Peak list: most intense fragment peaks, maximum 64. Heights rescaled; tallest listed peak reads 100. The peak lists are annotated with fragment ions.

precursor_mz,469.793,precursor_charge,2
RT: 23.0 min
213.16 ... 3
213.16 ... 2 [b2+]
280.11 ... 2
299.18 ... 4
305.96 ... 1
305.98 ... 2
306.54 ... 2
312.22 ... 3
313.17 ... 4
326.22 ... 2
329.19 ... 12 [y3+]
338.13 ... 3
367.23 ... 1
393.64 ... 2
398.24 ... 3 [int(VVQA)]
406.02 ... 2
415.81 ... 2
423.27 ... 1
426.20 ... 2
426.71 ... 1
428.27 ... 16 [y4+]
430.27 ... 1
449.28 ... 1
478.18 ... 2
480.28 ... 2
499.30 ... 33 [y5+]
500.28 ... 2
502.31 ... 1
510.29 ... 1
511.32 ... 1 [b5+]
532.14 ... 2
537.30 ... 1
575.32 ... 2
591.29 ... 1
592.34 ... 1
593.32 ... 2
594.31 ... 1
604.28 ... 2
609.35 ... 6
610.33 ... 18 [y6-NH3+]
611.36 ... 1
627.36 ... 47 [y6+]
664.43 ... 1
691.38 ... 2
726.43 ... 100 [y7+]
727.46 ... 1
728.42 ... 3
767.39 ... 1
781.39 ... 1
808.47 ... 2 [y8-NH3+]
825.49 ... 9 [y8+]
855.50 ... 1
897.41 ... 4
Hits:
1) LVVQAVGPR (99%)
Calculated mass: 937.5709 Da
Matched intensity: 74%
Bond coverage: 6 of 8
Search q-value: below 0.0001
Precursor neutral mass: 937.571 Da
Residues the ladder does not order: G7-R9

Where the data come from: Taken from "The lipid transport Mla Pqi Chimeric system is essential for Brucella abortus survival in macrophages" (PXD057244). Biological source: Brucella abortus. Conditions of this sample: material: cell lysate; extract: Strep-tag affinity pull-down of MpcA (MagStrep XT beads). The proteins had been digested by trypsin. Instrument of acquisition: timsTOF Pro.